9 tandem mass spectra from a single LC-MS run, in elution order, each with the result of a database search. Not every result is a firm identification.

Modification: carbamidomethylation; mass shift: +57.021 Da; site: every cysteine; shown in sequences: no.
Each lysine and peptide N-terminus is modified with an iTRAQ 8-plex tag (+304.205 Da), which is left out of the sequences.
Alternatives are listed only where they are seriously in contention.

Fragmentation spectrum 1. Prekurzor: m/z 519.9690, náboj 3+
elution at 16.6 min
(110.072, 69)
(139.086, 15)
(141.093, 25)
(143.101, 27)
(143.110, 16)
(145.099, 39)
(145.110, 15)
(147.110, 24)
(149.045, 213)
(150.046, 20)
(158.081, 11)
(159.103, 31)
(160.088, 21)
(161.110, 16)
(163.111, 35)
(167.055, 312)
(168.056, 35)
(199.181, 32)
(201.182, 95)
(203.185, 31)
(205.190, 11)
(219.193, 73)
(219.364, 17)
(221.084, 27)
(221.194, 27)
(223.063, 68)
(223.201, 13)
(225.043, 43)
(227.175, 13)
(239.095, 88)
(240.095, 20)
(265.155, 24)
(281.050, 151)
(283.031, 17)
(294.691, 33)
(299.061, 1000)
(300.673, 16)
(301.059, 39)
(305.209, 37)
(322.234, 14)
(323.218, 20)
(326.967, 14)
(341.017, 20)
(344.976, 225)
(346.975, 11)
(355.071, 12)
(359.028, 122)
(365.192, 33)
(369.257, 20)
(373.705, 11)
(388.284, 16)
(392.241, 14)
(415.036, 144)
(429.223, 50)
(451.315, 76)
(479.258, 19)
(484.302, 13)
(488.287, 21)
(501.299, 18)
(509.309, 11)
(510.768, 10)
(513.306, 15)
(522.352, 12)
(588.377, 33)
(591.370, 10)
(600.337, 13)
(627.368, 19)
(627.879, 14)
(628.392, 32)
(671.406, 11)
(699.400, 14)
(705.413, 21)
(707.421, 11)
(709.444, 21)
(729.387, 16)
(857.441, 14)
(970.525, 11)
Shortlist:
  SHAEQLHK [90%]
Explained intensity: 11%
Protein match: Mannose-6-phosphate isomerase (C7M84_004860, A0A3R7SV40)
Precursor neutral mass: 1556.885 Da
Fragment matches: 451.315 y1, 110.072 imm H, 429.223 b5²⁺, 588.377 y2, 365.192 b4²⁺, 294.691 y2²⁺, 265.155 b2²⁺, 501.299 a2, 300.673 b3²⁺, 729.387 b4, 857.441 b5, 392.241 b1, 600.337 b3, 970.525 b6

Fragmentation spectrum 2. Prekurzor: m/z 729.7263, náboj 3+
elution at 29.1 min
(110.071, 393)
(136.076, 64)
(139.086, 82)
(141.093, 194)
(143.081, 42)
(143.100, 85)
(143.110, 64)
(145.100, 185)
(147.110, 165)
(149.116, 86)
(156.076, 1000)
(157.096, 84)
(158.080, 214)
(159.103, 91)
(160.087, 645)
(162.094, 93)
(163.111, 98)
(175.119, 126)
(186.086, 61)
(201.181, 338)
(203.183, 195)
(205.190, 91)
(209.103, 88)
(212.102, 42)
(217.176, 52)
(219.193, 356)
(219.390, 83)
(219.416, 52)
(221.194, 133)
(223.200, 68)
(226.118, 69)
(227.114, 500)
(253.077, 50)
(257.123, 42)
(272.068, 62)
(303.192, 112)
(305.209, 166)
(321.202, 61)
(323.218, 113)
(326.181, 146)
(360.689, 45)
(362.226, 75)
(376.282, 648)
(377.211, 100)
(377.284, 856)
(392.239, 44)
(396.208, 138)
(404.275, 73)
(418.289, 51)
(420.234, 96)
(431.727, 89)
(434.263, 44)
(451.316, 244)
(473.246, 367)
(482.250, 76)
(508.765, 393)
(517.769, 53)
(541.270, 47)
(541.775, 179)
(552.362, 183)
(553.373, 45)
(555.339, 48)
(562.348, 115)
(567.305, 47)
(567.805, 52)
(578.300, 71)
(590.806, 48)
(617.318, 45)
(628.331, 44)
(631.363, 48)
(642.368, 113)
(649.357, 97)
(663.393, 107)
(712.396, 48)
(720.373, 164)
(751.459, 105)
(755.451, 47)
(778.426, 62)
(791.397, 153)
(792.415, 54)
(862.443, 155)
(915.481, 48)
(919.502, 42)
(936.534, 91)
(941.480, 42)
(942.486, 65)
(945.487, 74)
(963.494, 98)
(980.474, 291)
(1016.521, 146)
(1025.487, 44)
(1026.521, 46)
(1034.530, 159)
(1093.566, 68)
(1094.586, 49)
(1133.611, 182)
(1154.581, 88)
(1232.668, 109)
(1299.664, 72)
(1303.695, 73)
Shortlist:
  SGLSESDISAGGAAQTK [90%]
Explained intensity: 11%
Protein match: GOST seven transmembrane domain-containing protein (C7M84_006864, A0A423TE03)
Precursor neutral mass: 2186.157 Da
Fragment matches: 980.474 b7, 451.316 y1, 552.362 y2, 305.209 cleaved tag, 562.348 b3, 663.393 y3-NH3, 751.459 y4, 936.534 y7, 1093.566 b8, 778.426 b5, 631.363 b4-H2O, 392.239 b1, 919.502 y7-NH3

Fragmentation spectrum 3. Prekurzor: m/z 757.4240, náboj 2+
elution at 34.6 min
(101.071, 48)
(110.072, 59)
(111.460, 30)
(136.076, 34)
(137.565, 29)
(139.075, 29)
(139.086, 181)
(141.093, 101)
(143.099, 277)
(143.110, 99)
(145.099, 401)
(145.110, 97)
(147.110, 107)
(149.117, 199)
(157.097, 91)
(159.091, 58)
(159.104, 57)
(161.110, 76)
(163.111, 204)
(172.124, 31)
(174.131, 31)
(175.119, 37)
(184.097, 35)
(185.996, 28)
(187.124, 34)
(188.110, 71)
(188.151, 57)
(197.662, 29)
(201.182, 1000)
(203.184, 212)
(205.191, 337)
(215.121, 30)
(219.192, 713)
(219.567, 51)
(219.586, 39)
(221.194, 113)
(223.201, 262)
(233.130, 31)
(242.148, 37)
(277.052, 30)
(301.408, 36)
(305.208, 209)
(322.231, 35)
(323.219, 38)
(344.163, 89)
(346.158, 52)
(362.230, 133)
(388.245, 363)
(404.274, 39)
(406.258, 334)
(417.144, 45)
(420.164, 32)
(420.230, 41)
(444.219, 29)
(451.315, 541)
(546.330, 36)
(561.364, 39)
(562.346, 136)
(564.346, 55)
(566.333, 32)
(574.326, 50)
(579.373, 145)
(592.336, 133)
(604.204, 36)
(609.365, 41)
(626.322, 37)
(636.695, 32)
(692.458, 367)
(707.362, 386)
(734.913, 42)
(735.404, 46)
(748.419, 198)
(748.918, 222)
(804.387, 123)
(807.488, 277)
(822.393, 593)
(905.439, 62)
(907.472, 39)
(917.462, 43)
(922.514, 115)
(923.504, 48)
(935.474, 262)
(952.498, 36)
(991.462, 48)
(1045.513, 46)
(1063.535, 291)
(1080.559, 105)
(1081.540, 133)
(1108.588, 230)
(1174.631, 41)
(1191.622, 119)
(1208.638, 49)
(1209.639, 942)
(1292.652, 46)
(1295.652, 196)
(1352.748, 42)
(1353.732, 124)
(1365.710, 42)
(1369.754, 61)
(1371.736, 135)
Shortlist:
  TWDDLQK [99%]
Explained intensity: 35%
Precursor neutral mass: 1512.833 Da
Fragment matches: 822.393 b4, 451.315 y1, 707.362 b3, 692.458 y3, 406.258 b1, 1063.535 b6, 807.488 y4, 935.474 b5, 1108.588 y6, 748.918 precursor-NH3²⁺, 748.419 precursor-H2O²⁺, 579.373 y2, 562.346 y2-NH3, 592.336 b2, 804.387 b4-H2O, 922.514 y5, 159.091 imm W, 564.346 a2, 574.326 b2-H2O, 101.071 imm Q, 1045.513 b6-H2O, 917.462 b5-H2O, 561.364 y2-H2O, 907.472 a5

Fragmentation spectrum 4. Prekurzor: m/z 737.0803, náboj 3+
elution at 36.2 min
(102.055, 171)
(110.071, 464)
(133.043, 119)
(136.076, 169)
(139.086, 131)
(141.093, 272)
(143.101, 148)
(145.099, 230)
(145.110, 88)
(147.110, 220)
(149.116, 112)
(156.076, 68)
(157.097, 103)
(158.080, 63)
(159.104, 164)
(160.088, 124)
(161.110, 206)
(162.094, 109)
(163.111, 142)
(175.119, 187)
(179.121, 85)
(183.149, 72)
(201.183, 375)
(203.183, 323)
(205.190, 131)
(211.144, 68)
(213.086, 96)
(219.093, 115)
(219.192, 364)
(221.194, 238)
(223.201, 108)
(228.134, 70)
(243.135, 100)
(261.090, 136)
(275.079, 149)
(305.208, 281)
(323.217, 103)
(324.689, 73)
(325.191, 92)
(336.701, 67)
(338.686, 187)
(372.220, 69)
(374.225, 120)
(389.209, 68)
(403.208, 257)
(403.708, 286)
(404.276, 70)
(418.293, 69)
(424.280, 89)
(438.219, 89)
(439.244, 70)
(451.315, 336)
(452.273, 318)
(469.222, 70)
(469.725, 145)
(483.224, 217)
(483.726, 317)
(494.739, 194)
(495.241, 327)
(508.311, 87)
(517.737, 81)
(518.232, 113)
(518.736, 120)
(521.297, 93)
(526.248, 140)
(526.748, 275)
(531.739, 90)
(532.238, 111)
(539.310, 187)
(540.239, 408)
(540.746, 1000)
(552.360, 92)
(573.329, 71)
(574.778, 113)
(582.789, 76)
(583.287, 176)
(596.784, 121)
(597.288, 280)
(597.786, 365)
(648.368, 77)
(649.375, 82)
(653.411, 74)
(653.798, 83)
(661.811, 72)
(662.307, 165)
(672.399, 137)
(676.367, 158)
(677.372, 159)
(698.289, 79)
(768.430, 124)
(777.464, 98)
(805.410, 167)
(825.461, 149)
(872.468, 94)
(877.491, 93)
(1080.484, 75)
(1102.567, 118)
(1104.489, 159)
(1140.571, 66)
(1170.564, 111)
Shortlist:
  GPNVAETEIGIGNTTK [90%]
Explained intensity: 7%
Protein match: Protein transport protein SEC23 (C7M84_020707, A0A3R7SHH5)
Precursor neutral mass: 2208.219 Da
Fragment matches: 451.315 y1, 102.055 imm E, 672.399 b4, 1102.567 b8, 872.468 b6, 552.360 y2, 653.411 y3, 573.329 b3

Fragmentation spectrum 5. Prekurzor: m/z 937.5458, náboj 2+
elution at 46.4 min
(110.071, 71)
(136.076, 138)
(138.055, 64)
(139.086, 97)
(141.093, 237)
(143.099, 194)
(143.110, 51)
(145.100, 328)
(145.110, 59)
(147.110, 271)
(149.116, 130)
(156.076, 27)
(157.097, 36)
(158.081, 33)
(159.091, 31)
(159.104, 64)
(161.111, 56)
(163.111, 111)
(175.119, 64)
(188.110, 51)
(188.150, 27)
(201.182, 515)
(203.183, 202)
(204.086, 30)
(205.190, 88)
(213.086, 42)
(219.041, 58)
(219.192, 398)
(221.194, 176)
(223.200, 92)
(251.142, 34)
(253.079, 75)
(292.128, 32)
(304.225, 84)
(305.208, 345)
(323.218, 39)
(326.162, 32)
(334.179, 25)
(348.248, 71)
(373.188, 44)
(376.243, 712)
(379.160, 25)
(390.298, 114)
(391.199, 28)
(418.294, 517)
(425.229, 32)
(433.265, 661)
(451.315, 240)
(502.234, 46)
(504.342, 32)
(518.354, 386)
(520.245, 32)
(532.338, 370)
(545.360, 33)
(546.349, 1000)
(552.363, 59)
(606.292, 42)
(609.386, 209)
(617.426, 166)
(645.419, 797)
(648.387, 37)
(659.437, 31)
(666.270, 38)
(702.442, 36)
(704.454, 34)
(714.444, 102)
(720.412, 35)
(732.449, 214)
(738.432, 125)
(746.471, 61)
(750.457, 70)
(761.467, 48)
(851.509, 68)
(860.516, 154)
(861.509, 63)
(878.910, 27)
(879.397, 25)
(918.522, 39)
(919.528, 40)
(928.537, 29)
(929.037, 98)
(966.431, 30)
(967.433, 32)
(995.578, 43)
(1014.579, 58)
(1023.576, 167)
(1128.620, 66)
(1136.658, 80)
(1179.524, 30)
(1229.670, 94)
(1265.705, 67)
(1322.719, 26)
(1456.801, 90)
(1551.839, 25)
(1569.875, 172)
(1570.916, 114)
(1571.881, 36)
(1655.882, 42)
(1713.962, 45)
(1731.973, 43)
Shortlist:
  INITNYIEGTK [99%]
Explained intensity: 31%
Protein match: Putative cytosolic non-specific dipeptidase (C7M84_014210, A0A3R7PII9)
Precursor neutral mass: 1873.077 Da
Fragment matches: 645.419 b3, 418.294 b1, 532.338 b2, 451.315 y1, 609.386 y3, 1023.576 b6, 617.426 a3, 860.516 b5, 136.076 imm Y, 738.432 y4, 390.298 a1, 929.037 precursor-NH3²⁺, 1229.670 y8, 1456.801 y10, 1136.658 b7, 851.509 y5, 1265.705 b8, 1128.620 y7, 746.471 b4, 552.363 y2, 1014.579 y6, 995.578 a6, 720.412 y4-H2O, 504.342 a2, 928.537 precursor-H2O²⁺, 391.199 int NYI, 1322.719 b9, 379.160 int TNY

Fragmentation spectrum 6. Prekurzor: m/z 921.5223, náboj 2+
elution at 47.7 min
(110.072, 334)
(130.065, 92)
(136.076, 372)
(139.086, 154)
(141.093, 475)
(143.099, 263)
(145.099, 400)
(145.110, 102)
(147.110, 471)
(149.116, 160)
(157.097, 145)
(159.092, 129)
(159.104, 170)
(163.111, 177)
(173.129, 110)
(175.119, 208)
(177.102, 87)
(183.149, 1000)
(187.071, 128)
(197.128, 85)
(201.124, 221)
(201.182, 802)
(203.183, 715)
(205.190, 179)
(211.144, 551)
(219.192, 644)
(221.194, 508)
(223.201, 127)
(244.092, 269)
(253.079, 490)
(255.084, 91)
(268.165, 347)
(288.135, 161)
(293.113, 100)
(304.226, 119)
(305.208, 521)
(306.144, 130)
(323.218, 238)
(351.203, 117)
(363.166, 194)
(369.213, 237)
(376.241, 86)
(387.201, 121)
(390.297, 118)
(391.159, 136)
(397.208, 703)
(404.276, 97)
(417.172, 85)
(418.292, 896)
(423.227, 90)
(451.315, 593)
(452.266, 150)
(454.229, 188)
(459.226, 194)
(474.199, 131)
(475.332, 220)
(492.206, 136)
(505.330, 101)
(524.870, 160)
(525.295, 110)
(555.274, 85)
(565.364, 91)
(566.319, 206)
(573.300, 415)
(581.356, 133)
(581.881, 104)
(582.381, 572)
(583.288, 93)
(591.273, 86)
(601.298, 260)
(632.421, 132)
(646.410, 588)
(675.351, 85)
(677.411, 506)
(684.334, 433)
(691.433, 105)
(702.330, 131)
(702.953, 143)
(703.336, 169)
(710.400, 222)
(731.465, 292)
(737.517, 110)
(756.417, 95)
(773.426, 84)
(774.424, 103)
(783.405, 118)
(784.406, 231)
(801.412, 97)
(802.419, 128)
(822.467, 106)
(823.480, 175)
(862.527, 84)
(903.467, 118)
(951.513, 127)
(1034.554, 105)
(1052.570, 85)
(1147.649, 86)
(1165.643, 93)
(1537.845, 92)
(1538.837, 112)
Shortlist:
  LSSVMETLPEK [90%]
Explained intensity: 13%
Protein match: Actin-related protein 10 (C7M84_019361, A0A3R7P739)
Precursor neutral mass: 1841.030 Da
Fragment matches: 418.292 b1, 451.315 y1, 677.411 y3, 951.513 b6, 390.297 a1, 822.467 b5, 1034.554 b7-H2O, 691.433 b4, 505.330 b2, 1165.643 b8, 1147.649 b8-H2O, 1052.570 b7

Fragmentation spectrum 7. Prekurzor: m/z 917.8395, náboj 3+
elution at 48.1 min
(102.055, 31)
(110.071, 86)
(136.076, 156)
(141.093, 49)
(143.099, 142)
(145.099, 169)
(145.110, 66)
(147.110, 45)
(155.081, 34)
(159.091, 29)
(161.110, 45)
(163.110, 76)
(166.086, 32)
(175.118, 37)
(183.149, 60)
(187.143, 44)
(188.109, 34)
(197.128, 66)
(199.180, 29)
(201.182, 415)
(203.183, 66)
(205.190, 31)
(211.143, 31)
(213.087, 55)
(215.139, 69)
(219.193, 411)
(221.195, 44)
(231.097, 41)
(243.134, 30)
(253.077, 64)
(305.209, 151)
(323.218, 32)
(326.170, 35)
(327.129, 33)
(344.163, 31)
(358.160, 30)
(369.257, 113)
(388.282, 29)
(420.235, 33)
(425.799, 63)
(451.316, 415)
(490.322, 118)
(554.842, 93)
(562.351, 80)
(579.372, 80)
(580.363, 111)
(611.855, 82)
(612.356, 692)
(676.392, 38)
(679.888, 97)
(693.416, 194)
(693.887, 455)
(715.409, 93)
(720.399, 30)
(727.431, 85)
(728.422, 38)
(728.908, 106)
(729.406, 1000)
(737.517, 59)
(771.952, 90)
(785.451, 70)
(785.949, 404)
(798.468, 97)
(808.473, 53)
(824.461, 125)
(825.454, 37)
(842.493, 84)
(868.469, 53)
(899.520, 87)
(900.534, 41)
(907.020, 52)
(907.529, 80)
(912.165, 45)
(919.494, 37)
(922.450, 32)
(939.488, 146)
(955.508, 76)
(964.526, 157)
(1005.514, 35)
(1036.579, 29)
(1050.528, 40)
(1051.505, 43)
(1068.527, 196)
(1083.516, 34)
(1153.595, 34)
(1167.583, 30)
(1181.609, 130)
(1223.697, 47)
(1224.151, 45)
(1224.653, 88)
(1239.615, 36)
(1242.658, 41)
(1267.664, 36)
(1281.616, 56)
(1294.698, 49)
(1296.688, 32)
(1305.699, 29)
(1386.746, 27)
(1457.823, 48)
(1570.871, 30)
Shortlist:
  KLEEDYALLEDMNQK [99%]
Explained intensity: 57%
Protein match: Putative myosin heavy chain, non-muscle-like (C7M84_023302, A0A3R7MQU7)
Precursor neutral mass: 2750.497 Da
Fragment matches: 729.406 b7²⁺, 612.356 b5²⁺, 693.887 b6²⁺, 451.316 y1, 785.949 b8²⁺, 1068.527 y6, 693.416 y3, 964.526 b11²⁺, 136.076 imm Y, 939.488 y5, 1181.609 y7, 824.461 y4, 490.322 b3²⁺, 369.257 b1²⁺, 554.842 b4²⁺, 842.493 b9²⁺, 562.351 y2-NH3, 907.529 b10²⁺ iso1, 579.372 y2, 955.508 b11-H2O²⁺, 215.139 int LE-CO, 425.799 b2²⁺, 737.517 b1, 907.020 b10²⁺, 1294.698 y8, 1457.823 b7, 1223.697 b5, 912.165 precursor-NH3³⁺, 1051.505 y6-NH3, 1050.528 y6-H2O, 676.392 y3-NH3, 922.450 y5-NH3, 102.055 imm E, 720.399 b7-H2O²⁺, 358.160 int LED, 1570.871 b8, 243.134 int LE, 1386.746 b6

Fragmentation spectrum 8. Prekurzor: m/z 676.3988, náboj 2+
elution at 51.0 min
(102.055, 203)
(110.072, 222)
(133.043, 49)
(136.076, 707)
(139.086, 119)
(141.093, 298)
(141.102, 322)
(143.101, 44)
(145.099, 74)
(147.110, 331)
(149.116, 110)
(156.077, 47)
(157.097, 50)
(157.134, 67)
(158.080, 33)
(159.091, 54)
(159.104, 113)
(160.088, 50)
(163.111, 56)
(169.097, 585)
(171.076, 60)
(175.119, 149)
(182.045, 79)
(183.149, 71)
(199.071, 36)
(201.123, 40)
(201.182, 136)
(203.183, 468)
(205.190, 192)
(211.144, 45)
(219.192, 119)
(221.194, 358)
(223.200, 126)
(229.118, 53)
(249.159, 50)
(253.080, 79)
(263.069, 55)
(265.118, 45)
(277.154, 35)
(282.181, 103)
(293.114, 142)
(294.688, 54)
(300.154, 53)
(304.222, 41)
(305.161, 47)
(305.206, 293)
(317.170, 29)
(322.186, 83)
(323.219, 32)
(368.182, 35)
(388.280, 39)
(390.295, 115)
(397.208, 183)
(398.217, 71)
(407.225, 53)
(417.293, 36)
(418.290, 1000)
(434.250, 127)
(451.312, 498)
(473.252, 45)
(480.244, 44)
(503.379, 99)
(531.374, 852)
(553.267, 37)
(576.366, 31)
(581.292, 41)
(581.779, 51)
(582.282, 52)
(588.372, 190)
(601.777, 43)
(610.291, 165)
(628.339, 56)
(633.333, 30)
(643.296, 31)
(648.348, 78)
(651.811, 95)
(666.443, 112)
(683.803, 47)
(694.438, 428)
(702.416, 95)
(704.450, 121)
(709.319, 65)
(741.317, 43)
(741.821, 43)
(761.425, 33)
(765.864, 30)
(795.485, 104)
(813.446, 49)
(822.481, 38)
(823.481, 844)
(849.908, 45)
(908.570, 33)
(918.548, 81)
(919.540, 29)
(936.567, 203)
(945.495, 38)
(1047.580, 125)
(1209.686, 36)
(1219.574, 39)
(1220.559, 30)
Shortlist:
  EVDIIGVFR [60%]
  EVDILGVFR [25%]
The I/L forms fit the peaks equally well.
Precursor neutral mass: 1350.783 Da
Fragment matches (top candidate): 102.055 imm E, 175.119 y1, 434.250 b1, 704.450 y6, 322.186 y2, 918.548 y8, 648.348 b3, 305.161 y2-NH3, 761.425 b4

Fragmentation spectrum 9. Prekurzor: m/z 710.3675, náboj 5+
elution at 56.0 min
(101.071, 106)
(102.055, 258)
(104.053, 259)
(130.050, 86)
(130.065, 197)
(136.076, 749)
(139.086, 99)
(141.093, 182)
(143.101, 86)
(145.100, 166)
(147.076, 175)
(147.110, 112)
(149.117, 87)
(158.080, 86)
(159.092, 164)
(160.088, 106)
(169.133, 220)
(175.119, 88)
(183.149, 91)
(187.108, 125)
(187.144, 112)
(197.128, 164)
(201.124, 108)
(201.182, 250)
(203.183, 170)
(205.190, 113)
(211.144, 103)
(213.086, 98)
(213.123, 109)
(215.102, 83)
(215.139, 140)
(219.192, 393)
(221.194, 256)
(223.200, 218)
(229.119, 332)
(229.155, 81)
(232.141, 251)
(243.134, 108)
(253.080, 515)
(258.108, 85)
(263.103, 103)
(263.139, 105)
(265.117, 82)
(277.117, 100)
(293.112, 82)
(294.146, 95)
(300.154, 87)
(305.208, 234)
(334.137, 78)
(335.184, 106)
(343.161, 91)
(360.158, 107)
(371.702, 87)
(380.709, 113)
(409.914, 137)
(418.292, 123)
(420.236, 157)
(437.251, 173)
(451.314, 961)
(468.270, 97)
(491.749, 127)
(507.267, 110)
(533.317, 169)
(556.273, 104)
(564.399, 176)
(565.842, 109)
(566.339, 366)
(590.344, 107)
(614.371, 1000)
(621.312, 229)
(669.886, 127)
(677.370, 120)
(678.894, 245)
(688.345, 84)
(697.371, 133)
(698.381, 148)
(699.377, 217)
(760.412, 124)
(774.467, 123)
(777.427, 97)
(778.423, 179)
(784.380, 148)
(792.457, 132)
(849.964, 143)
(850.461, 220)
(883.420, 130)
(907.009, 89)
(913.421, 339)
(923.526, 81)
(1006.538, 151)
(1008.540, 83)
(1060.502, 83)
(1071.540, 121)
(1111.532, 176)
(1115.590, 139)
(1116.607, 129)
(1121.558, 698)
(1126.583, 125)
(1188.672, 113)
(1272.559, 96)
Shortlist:
  SDNYEFETLFDALDNIEPPTRPLDK [98%]
Explained intensity: 33%
Protein match: Elongation factor 1-alpha (EF1a, G3EQI7)
Precursor neutral mass: 3546.801 Da
Fragment matches: 614.371 y8²⁺, 451.314 y1, 136.076 imm Y, 566.339 y2, 913.421 b5, 102.055 imm E, 678.894 y9²⁺, 621.312 b3, 850.461 y12²⁺ iso1, 784.380 b4, 849.964 y12²⁺, 409.914 y8³⁺, 792.457 y11²⁺, 669.886 y9-H2O²⁺, 507.267 b2, 565.842 y7²⁺, 1272.559 b8-H2O, 343.161 int LDN, 300.154 int DAL, 1060.502 b6, 334.137 int FDA

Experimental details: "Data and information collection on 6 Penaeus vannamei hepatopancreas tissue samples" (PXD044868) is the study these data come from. Species: Penaeus vannamei. Hepatopancreas protein extraction, iTRAQ labelling of pooled subgroups (3 per group), LC-MS/MS on a Q Exactive HF. The sample: material: hepatopancreas; treatment: white spot syndrome virus infection; time: 12 h post infection. Digest: trypsin. The mass spectrometer used for acquisition was Q Exactive HF.